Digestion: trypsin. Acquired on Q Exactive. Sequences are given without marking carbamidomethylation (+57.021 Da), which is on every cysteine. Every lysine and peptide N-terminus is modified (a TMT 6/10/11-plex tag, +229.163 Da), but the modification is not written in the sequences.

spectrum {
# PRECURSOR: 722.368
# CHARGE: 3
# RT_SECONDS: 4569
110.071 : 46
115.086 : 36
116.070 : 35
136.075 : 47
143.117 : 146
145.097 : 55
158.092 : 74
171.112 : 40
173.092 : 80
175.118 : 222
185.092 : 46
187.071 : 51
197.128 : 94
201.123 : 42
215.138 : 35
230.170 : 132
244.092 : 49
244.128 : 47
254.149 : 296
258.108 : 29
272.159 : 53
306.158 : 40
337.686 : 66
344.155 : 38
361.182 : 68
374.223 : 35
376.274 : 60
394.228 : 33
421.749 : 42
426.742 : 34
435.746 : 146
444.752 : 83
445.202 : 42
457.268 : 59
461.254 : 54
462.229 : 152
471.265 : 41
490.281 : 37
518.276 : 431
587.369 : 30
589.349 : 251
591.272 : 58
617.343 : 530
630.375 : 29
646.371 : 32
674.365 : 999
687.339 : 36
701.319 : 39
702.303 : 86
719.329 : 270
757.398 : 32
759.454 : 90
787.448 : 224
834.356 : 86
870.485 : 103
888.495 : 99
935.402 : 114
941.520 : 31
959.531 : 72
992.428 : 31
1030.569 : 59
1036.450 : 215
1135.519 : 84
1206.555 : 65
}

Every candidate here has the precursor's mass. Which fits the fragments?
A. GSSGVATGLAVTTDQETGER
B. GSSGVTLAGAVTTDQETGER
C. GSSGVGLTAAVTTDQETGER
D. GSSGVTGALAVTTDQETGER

GSSGVGLTAAVTTDQETGER (C).

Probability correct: 0.99
Fragment ions:
175.12  y(1)
361.18  y(3)
462.23  y(4)
591.27  y(5)
719.33  y(6)
834.36  y(7)
935.40  y(8)
1036.45  y(9)
1135.52  y(10)
1206.56  y(11)
374.22  b(2)
461.25  b(3)
518.28  b(4)
617.34  b(5)
674.37  b(6)
787.45  b(7)
888.50  b(8)
959.53  b(9)
1030.57  b(10)
158.09  y(1)-NH3
344.16  y(3)-NH3
445.20  y(4)-NH3
701.32  y(6)-H2O
702.30  y(6)-NH3
870.49  b(8)-H2O
941.52  b(9)-H2O
490.28  a(4)
589.35  a(5)
646.37  a(6)
759.45  a(7)
143.12  int GL-CO
145.10  int TA-CO
171.11  int GL
173.09  int TA
187.07  int GE
197.13  int LT-H2O
201.12  int VT
215.14  int LT
244.09  int DQ
244.13  int SGV
254.15  int GLT-H2O
258.11  int QE
272.16  int GLT
230.17  tag ion